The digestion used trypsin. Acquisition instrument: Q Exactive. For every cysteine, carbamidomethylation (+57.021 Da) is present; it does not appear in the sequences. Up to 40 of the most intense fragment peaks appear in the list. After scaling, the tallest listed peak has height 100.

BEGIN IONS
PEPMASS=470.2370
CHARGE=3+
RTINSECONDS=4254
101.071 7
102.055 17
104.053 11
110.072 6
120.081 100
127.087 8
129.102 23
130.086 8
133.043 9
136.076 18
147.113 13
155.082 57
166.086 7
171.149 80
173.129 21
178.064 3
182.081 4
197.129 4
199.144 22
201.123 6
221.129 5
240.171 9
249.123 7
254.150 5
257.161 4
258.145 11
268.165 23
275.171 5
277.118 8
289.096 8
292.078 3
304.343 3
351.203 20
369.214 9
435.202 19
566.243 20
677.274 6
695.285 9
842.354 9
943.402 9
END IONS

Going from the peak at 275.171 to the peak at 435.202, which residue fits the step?
A difference of 160.031 is observed; it matches cysteine (C) with carbamidomethylation, residue mass 160.031.

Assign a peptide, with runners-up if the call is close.
VVPGLTFEMCQK
Chance of being right: 0.99

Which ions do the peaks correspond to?
101.071 imm. Q
102.055 imm. E
104.053 imm. M
120.081 imm. F
127.087 int PG-CO
129.102 y1-H2O+
130.086 y1-NH3+
133.043 imm. C(cam)
147.113 y1+
155.082 int PG
171.149 a2+
197.129 int VP
199.144 b2+
221.129 int TF-CO
249.123 int TF
254.150 int VPG
257.161 y2-H2O+
258.145 y2-NH3+
268.165 int PGL
275.171 y2+
277.118 int FE
289.096 int CQ
292.078 int MC
369.214 int PGLT
435.202 y3+
566.243 y4+
677.274 y5-H2O+
695.285 y5+
842.354 y6+
943.402 y7+

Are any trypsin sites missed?
Zero.